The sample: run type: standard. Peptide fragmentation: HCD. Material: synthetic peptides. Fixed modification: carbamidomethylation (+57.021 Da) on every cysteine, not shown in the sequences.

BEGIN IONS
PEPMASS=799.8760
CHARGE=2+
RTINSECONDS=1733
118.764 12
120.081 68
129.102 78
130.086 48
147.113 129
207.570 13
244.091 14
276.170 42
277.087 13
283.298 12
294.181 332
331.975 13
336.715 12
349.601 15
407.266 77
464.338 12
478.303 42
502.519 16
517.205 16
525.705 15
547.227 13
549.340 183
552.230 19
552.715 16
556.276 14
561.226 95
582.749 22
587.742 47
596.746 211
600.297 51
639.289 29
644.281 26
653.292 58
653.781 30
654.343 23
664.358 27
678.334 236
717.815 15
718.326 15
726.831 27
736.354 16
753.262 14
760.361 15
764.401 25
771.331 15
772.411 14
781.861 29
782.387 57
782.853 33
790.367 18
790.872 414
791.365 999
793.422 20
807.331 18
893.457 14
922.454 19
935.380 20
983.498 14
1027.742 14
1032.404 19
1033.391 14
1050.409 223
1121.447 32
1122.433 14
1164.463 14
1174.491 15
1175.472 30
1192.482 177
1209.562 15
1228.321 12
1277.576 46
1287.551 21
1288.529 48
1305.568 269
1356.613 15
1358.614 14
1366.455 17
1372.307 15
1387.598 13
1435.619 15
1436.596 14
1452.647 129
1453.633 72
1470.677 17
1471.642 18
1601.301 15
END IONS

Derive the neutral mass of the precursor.
Taking the proton mass 1.00728 off the m/z and then multiplying by 2 gives 1597.737 Da.

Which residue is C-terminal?
Lysine (K)

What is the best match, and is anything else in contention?
QDYNREEDAALFK
Match confidence: very strong, 99%

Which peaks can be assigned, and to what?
[(120.081, "immonium F"), (129.102, "y1-H2O"), (130.086, "y1-NH3"), (147.113, "y1"), (244.091, "b2"), (276.170, "y2-H2O"), (294.181, "y2"), (407.266, "y3"), (478.303, "y4"), (517.205, "b8-NH3++"), (525.705, "b8++"), (549.340, "y5"), (552.230, "b9-H2O++"), (552.715, "b9-NH3++"), (561.226, "b9++"), (587.742, "b10-H2O++"), (596.746, "b10++"), (644.281, "b11-H2O++"), (653.292, "b11++"), (664.358, "y6"), (678.334, "y11++"), (717.815, "b12-H2O++"), (726.831, "b12++"), (790.872, "prec-H2O++"), (791.365, "prec-NH3++"), (793.422, "y7"), (922.454, "y8"), (935.380, "b7"), (1032.404, "b8-H2O"), (1033.391, "b8-NH3"), (1050.409, "b8"), (1121.447, "b9"), (1174.491, "b10-H2O"), (1175.472, "b10-NH3"), (1192.482, "b10"), (1277.576, "a11"), (1287.551, "b11-H2O"), (1288.529, "b11-NH3"), (1305.568, "b11"), (1435.619, "b12-NH3"), (1452.647, "b12"), (1453.633, "y12-NH3"), (1470.677, "y12")]